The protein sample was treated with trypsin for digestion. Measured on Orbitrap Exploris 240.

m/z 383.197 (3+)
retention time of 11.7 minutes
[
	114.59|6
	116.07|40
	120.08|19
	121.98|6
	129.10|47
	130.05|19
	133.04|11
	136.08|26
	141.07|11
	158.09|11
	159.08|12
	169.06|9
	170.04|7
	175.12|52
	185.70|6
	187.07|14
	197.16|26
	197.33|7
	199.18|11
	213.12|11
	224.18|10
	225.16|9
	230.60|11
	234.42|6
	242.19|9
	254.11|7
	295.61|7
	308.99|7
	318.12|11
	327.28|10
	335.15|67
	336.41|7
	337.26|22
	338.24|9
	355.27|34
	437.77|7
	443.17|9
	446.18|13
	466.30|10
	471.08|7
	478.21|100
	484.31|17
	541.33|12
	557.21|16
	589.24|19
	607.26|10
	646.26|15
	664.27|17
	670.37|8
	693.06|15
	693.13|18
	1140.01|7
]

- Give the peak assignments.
  175.12 → y1
335.15 → y2
478.21 → y3
664.27 → y5
242.19 → b2
355.27 → b3
484.31 → b4
541.33 → b5
670.37 → b6
158.09 → y1-NH3
318.12 → y2-NH3
230.60 → y3-H2O^2
589.24 → y4-H2O
646.26 → y5-H2O
224.18 → b2-H2O
225.16 → b2-NH3
337.26 → b3-H2O
338.24 → b3-NH3
466.30 → b4-H2O
327.28 → a3
159.08 → int(EG-CO)
169.06 → int(EG-H2O)
187.07 → int(EG)
133.04 → C(cam) immonium

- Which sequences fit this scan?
  - KLLEGEE(+14.02)C(+57.02)R: fairly confident, 90%

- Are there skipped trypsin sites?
  Yes, 1; the enzyme did not cut after K1.

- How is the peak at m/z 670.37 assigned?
  Identity of m/z 670.37: b6 - the first 6 residues (KLLEGE), charge 1+.

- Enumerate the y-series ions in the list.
  y1, y2, y3 and y5.